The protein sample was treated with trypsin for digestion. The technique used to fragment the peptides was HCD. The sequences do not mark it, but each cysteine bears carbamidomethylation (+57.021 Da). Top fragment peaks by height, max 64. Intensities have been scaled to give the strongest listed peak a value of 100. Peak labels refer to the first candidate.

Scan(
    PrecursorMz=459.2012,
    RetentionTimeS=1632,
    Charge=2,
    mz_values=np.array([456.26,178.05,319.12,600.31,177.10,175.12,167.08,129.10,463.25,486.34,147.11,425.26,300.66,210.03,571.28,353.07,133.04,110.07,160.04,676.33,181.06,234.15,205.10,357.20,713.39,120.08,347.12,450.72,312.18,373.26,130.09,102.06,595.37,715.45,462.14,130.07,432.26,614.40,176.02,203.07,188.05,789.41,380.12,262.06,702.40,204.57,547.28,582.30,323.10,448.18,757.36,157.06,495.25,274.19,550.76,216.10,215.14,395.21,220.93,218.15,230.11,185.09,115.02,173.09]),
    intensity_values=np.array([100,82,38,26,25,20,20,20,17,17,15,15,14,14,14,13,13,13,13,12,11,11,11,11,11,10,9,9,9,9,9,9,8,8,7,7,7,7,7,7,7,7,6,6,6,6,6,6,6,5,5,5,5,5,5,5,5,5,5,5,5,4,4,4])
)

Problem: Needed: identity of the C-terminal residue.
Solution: The residue is arginine (R).

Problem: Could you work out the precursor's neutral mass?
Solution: 916.388 Da, calculated as (m/z − 1.00728) × 2.

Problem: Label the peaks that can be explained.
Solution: y1 (175.12), y4 (456.26), y5 (571.28), y6 (757.36), b2 (347.12), b3 (462.14), a1 (133.04), a2 (319.12)

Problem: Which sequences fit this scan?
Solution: CWDPSPR
Reliability: 0.98

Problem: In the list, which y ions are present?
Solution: y1, y4, y5 and y6.